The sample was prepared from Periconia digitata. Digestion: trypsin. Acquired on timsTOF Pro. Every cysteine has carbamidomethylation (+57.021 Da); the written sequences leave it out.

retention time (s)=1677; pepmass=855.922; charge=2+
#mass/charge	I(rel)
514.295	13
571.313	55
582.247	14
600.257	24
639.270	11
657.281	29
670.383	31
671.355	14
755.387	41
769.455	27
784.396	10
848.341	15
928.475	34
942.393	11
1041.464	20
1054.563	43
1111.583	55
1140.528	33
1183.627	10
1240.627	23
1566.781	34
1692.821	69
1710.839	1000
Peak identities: 514.30 y4 | 571.31 y5 | 582.25 b7-H2O | 600.26 b7 | 639.27 b8-H2O | 657.28 b8 | 670.38 y6 | 755.39 y15++ | 769.46 y7 | 942.39 b11 | 1041.46 b12 | 1054.56 y10 | 1111.58 y11 | 1140.53 b13 | 1240.63 y12 | 1566.78 y16 | 1710.84 prec
Shortlist:
  SGGPATEGPGMVVGPELR	0.99
Modified residues: none; Monoisotopic mass: 1709.8407 Da; Matched intensity: 91%; Bonds covered: 9 of 17; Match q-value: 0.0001; Species: Periconia digitata; Precursor neutral mass: 1709.829 Da; Cleavage: one end was not made by the enzyme; Residues the ladder does not order: S1-G2, P4-T6, P9-M11, P15-R18